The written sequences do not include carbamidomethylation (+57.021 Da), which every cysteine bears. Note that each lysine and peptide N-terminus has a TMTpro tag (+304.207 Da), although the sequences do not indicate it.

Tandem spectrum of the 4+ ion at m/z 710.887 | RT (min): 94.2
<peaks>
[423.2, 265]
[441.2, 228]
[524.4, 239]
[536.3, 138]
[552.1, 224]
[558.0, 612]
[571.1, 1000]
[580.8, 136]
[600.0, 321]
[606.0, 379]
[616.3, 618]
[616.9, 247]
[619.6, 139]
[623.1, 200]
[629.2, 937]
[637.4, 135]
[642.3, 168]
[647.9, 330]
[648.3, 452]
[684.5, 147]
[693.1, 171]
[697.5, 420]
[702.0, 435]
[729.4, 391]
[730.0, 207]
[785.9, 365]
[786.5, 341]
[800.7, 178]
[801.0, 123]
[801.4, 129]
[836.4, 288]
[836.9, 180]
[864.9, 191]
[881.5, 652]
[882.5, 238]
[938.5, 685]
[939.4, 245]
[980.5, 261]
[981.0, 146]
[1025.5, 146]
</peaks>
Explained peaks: y3 423.2 | y7 2+ 441.2 | y4 536.3 | b8 2+ 580.8 | b9 2+ 616.3 | y5 637.4 | b11 2+ 729.4 | b12 2+ 785.9 | b13 2+ 836.4 | b14 2+ 864.9 | y7 881.5 | y7 iso1 882.5 | y8 938.5 | y8 iso1 939.4 | b17 2+ 980.5 | y9 1025.5
Proposed peptides: {"AVVRDPAFAPELTGSSGPFTIFTR": "confident"}
Modifications: only the fixed ones
Elemental formula: C124[13C]7H203N31[15N]2O37
Calculated mass: 2839.5193 Da
Backbone bonds with an ion: 12 of 23
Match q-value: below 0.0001
Species: Streptomyces formicae
Order not shown by the fragments: A1-F8, P10-E11, P18-F19, F22-R24

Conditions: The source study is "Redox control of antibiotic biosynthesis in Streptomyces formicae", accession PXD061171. Source organism: Streptomyces formicae. Conditions of this sample: material: whole-cell biomass; medium: SFM agar; time: 5 days growth. The enzyme used for digestion was trypsin. The mass spectrometer used was Orbitrap Eclipse, with CID as the fragmentation method. Fragment m/z values are accurate only to about 0.5.